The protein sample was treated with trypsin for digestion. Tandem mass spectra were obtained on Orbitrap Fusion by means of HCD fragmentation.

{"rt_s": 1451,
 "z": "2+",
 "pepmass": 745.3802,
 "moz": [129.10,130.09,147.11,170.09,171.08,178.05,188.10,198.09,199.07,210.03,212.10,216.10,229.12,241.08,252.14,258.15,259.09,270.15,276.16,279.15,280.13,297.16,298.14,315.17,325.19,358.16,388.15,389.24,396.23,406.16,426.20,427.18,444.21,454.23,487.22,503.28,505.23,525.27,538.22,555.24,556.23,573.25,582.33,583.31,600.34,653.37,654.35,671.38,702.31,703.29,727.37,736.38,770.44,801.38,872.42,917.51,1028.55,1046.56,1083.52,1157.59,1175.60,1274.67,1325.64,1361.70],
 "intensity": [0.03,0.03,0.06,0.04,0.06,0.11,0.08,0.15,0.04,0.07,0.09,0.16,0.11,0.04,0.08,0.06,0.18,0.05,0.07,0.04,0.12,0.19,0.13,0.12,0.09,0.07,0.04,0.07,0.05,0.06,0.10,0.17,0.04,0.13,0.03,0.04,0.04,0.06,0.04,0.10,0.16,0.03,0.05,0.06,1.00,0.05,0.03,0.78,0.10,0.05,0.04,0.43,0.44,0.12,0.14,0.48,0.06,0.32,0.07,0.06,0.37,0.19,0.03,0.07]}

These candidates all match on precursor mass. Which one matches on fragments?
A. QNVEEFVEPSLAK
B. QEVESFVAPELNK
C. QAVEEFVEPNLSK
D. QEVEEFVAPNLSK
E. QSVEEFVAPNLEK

Choice E, QSVEEFVAPNLEK. Counting the matched b and y ions gives 2 for A, 8 for B, 2 for C, 2 for D and 16 for E.

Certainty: 0.99
What each peak is: [(129.10, "y1-H2O"), (130.09, "y1-NH3"), (147.11, "y1"), (188.10, "a2"), (198.09, "b2-H2O"), (199.07, "b2-NH3"), (212.10, "PN internal"), (216.10, "b2"), (229.12, "VE internal"), (241.08, "EE-H2O internal"), (258.15, "y2-H2O"), (259.09, "EE internal"), (276.16, "y2"), (297.16, "b3-H2O"), (298.14, "b3-NH3"), (315.17, "b3"), (325.19, "PNL internal"), (358.16, "VEE internal"), (388.15, "EEF-H2O internal"), (389.24, "y3"), (396.23, "APNL internal"), (406.16, "EEF internal"), (426.20, "b4-H2O"), (427.18, "b4-NH3"), (444.21, "b4"), (454.23, "PNLE internal"), (503.28, "y4"), (505.23, "VEEF internal"), (555.24, "b5-H2O"), (556.23, "b5-NH3"), (573.25, "b5"), (582.33, "y5-H2O"), (583.31, "y5-NH3"), (600.34, "y5"), (653.37, "y6-H2O"), (654.35, "y6-NH3"), (671.38, "y6"), (702.31, "b6-H2O"), (703.29, "b6-NH3"), (736.38, "precursor-H2O^2+"), (770.44, "y7"), (801.38, "b7-H2O"), (872.42, "b8-H2O"), (917.51, "y8"), (1028.55, "y9-H2O"), (1046.56, "y9"), (1083.52, "b10-H2O"), (1157.59, "y10-H2O"), (1175.60, "y10"), (1274.67, "y11"), (1325.64, "b12-H2O"), (1361.70, "y12")]